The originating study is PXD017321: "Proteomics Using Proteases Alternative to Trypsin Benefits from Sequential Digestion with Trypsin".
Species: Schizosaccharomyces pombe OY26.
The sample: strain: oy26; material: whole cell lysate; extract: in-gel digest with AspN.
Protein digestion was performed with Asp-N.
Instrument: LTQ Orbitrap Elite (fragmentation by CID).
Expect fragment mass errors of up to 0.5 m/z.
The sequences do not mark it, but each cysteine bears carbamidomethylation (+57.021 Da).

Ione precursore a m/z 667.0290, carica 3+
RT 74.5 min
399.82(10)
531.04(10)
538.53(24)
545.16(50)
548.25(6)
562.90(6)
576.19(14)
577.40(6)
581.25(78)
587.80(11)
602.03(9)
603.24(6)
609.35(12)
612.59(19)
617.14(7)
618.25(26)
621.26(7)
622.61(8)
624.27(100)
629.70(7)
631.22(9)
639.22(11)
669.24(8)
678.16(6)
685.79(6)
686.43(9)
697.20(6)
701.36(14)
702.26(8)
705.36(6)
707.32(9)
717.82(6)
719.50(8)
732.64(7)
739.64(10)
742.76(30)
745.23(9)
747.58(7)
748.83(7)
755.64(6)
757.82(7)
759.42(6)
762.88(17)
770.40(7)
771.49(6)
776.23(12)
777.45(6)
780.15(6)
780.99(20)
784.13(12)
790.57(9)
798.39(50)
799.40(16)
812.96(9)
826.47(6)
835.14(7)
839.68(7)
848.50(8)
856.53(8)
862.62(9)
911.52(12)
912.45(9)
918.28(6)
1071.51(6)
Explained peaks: 701.36 [y6] | 798.39 [y7 +P] | 399.82 [y7++] | 911.52 [y8 +I] | 562.90 [y10++ +GR] | 612.59 [y11++ +V] | 685.79 [y12++ +F] | 742.76 [y13++ +L] | 581.25 [y15+++ +TR] | 624.27 [y16+++ +E] | 776.23 [b6] | 545.16 [b9++ +VGR] | 762.88 [b13++] | 848.50 [b15++ +AT] | 759.42 [b6-NH3] | 618.25 [b16+++ or y16-H2O+++] | 702.26 [y6 isotope] | 799.40 [y7 isotope] | 912.45 [y8 isotope]
Peptide: [Acetyl]-SETRLFVGRIPPQATRE
Chance of being right: 0.99
Precursor error: +0.2 ppm; Share of listed intensity explained: 55%; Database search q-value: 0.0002; From protein: Pre-mRNA-splicing factor srp2 (srp2, P78814); Position in protein: 2-18; Species: Schizosaccharomyces pombe; Neutral mass: 1998.065 Da; Residues the ladder does not order: T3-R4, G8-R9, P12-Q13, A14-T15, R16-E17